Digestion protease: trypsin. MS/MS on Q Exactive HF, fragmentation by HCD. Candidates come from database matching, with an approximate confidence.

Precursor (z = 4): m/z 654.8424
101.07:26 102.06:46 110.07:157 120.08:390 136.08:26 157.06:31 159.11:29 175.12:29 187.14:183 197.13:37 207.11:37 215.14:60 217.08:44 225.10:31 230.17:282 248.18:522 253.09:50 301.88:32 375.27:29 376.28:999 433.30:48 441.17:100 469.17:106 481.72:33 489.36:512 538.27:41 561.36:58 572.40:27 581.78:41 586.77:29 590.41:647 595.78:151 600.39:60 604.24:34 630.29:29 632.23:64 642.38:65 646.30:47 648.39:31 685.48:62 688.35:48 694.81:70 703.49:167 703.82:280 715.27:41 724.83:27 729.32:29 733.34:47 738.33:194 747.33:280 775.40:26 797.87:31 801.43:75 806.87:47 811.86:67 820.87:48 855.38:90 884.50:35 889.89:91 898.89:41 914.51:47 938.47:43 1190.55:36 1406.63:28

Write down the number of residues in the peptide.
19 residues in total.

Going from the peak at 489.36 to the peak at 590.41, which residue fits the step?
Observed difference: 101.05. Matching residue: threonine (T). Residue mass: 101.05.

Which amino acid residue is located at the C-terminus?
K (lysine).

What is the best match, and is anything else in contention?
#1 (+229.16)-TDDHYTVETDSFSSVLTIK(+229.16) - confident

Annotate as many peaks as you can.
102.06 imm. E; 110.07 imm. H; 120.08 imm. F; 136.08 imm. Y; 187.14 int(LT-28); 197.13 int(LT-18); 215.14 int(LT); 217.08 int(TD); 225.10 int(DH-28); 230.17 tag ion; 253.09 int(DH); 376.28 y1; 481.72 b6^2+; 489.36 y2; 572.40 y3-18; 586.77 b8-18^2+; 590.41 y3; 595.78 b8^2+; 646.30 b9^2+; 685.48 y4-18; 694.81 b10-18^2+; 703.49 y4; 703.82 b10^2+; 738.33 b11-18^2+; 747.33 b11^2+; 811.86 b12-18^2+; 820.87 b12^2+; 855.38 b13-18^2+; 898.89 b14-18^2+; 1190.55 b8; 1406.63 b10

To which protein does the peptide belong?
Titin (Ttn, A2ASS6), residues 19342 to 19360.

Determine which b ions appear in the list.
b6, b8, b9, b10, b11 and b12.